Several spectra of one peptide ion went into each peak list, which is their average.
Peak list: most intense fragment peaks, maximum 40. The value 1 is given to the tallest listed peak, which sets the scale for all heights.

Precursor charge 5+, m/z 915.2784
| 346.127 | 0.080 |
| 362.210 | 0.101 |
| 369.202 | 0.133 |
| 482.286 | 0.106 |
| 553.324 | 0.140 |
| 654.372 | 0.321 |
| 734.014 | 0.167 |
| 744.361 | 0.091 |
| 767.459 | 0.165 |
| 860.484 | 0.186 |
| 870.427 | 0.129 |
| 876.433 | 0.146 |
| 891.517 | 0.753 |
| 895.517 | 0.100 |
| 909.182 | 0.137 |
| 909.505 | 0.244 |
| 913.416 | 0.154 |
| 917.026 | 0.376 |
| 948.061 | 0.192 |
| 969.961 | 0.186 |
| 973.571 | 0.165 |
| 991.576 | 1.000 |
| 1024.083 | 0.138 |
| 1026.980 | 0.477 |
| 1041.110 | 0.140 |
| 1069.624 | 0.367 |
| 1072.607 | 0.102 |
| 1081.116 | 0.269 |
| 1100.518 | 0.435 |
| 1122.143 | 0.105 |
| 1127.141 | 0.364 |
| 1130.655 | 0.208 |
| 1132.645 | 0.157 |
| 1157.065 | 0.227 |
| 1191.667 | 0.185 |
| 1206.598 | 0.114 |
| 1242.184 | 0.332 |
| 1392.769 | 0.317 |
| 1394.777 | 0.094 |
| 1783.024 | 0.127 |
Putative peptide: M(+15.99)DGNKQEAALGAGAAHSEALNFIVNTILAQKPELSAQLTAIGHR [fairly confident]
Mods: oxidation on M1; Molecular formula: C197H323N59O64S; Calculated mass: 4571.3555 Da; Species: Escherichia coli; Residues the ladder does not order: M1-A19, N25-T26, A29-K31, P32-A36, G42-R44
Peak assignments:
1026.980,b_21^2
1100.518,b_22^2
917.026,y_17^2
654.372,y_6
1392.769,y_13
1081.116,y_20^2
1157.065,b_23^2
1130.655,y_21^2
860.484,y_16^2
969.961,b_20^2
734.014,b_22^3
767.459,y_7
973.571,y_18^2
913.416,b_19^2
876.433,b_26^3
553.324,y_5
369.202,y_3
1206.598,b_24^2
482.286,y_4
1122.143,y_21-NH3^2
1072.607,y_20-NH3^2
895.517,y_8

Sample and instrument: The biological material was derived from Escherichia coli. Fragmentation: HCD.